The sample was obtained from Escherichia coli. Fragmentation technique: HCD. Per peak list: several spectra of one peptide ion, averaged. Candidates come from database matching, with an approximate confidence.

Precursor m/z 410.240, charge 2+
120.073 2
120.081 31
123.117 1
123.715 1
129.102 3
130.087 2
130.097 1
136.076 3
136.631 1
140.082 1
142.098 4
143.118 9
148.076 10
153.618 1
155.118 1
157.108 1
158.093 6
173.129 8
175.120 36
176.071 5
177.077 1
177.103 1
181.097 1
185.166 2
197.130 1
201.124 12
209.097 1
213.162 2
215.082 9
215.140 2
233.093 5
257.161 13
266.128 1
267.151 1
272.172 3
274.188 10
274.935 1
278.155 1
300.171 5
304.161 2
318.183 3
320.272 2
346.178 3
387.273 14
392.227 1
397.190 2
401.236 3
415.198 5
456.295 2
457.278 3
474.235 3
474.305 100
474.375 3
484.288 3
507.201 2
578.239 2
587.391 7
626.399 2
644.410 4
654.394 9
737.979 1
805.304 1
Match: [+27.9949]-FGLSLVR (near certain)
Modifications: formylation on the N-terminus; Calculated monoisotopic mass: 818.4650 Da; From protein: Malate dehydrogenase (mdh, P61889); Protein positions: 234-240; Organism: Escherichia coli; Residues the ladder does not order: none
Explained peaks: imm(F) at 120.081; a1 at 148.076; y1-H2O at 157.108; y1-NH3 at 158.093; internal LS-CO at 173.129; y1 at 175.120; b1 at 176.071; b1 isotope at 177.077; internal LV-CO at 185.166; internal LS at 201.124; internal LV at 213.162; b2-H2O at 215.082; b2 at 233.093; y2-NH3 at 257.161; y2 at 274.188; a3 at 318.183; b3 at 346.178; y3 at 387.273; precursor-H2O(2+) at 401.236; b4-H2O at 415.198; y4-H2O at 456.295; y4-NH3 at 457.278; y4 at 474.305; y5 at 587.391; y6-H2O at 626.399; y6 at 644.410